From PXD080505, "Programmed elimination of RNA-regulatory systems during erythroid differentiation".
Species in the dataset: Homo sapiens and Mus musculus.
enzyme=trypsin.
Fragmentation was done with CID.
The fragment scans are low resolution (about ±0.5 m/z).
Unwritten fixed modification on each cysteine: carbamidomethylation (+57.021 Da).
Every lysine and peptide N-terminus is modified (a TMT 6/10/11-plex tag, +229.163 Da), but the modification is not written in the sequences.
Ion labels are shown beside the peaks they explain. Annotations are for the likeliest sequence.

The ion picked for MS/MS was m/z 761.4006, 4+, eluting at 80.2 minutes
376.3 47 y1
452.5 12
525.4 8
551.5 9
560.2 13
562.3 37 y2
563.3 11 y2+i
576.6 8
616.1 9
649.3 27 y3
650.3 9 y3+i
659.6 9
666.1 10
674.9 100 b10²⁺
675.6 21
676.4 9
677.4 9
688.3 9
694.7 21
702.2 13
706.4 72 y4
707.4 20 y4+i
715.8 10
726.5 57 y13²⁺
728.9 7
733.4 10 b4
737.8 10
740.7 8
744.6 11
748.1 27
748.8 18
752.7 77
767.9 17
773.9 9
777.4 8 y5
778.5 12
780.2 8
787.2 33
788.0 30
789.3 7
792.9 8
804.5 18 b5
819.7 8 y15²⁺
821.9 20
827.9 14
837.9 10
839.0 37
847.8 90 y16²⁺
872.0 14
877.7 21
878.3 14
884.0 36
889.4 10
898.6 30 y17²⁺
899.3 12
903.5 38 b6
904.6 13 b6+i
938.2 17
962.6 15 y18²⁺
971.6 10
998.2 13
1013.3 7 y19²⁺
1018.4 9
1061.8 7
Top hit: QDLFAVDTQTGSVTSLTAGGSAGSWK (confidence 0.99)
Modified residues: only the fixed ones | Molecular formula: C127[13C]8H214N32[15N]2O45 | Theoretical neutral mass: 3041.5711 Da | Precursor error: +0.7 ppm | Intensity explained: 47% | Bond coverage: 14 of 25 | Protein match: Acylamino-acid-releasing enzyme (Apeh, Q8R146) | Location: 386-411 | Species: Mus musculus | Measured neutral mass: 3041.573 Da